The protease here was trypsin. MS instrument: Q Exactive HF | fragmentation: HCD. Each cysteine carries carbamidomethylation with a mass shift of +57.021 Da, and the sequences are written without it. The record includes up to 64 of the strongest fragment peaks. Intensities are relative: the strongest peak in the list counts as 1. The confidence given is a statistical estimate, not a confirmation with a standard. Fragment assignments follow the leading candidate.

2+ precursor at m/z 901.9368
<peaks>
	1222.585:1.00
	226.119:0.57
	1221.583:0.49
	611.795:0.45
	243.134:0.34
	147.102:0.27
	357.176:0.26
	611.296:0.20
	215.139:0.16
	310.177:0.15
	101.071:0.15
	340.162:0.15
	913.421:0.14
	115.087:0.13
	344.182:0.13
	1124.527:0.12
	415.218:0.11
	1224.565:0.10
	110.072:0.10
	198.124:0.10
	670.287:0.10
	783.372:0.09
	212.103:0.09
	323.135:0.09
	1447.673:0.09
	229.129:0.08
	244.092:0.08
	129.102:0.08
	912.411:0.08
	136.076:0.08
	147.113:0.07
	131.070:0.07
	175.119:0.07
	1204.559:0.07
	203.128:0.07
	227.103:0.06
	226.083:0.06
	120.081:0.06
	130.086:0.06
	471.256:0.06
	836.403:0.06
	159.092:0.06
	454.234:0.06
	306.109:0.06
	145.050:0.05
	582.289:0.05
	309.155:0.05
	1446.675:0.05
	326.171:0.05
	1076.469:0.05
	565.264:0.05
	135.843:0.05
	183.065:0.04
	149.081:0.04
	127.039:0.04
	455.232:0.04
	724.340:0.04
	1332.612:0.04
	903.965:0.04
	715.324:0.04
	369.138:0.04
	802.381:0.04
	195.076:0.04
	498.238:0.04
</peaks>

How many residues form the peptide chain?
15 residues long.

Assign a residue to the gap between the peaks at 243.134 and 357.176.
It works out to 114.042, which fits asparagine (N) (residue mass 114.043).

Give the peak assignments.
  147.11 y1 +K
  310.18 y2 +Y
  913.42 y7
  1124.53 y9 +PN
  1221.58 y10 +P
  611.30 y10^2
  1446.68 y12 +PQ
  243.13 b2 +LE
  357.18 b3 +N
  454.23 b4 +P
  582.29 b5 +Q
  129.10 y1-H2O
  130.09 y1-NH3
  1204.56 y10-NH3
  1332.61 y11-NH3
  565.26 b5-NH3
  215.14 a2
  309.16 int. PPN
  326.17 int. TEL-H2O
  340.16 int. NPQ
  344.18 int. TEL
  670.29 int. PPNMTE
  101.07 imm Q
  136.08 imm Y

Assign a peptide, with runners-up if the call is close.
1. LENPQPPNMTELEYK (very high, 99%)

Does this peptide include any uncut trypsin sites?
Missed sites: 0.

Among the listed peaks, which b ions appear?
b2, b3, b4 and b5.